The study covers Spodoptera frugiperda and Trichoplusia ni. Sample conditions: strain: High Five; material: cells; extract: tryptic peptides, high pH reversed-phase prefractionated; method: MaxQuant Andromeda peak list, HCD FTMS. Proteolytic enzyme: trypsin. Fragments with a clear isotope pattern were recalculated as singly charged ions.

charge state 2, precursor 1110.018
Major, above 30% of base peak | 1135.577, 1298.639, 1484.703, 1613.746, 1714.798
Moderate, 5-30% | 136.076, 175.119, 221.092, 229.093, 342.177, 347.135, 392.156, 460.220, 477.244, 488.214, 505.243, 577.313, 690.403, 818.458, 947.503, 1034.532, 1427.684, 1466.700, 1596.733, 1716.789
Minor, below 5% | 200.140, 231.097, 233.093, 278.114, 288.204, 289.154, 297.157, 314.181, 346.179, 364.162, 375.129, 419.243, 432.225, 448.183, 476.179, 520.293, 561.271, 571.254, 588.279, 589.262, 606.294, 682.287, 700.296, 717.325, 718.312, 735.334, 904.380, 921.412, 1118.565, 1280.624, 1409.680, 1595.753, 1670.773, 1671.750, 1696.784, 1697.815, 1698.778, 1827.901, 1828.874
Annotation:
175.119  y(1) +R
288.204  y(2) +L
419.243  y(3) +M
520.293  y(4) +T
577.313  y(5) +G
690.403  y(6) +I
818.458  y(7) +Q
947.503  y(8) +E
1034.532  y(9) +S
1135.577  y(10) +T
1298.639  y(11) +Y
1427.684  y(12) +E
1484.703  y(13) +G
1613.746  y(14) +E
1714.798  y(15) +T
1827.901  y(16) +I
221.092  b(2) +YG
278.114  b(3) +G
392.156  b(4) +N
505.243  b(5) +I
606.294  b(6) +T
735.334  b(7) +E
1118.565  y(10)-NH3
1280.624  y(11)-H2O
1409.680  y(12)-H2O
1466.700  y(13)-H2O
1595.753  y(14)-H2O
1596.733  y(14)-NH3
1696.784  y(15)-H2O
375.129  b(4)-NH3
488.214  b(5)-NH3
588.279  b(6)-H2O
589.262  b(6)-NH3
717.325  b(7)-H2O
718.312  b(7)-NH3
904.380  b(9)-NH3
364.162  a(4)
477.244  a(5)
229.093  internal-GGN
231.097  internal-TE
342.177  internal-GGNI
346.179  internal-TML
136.076  immonium Y
Interpretation: YGGNITEGEYTSEQIGTMLR (high)
Share of listed intensity explained: 87% | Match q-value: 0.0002 | Stretches of unproven order: Y1-G2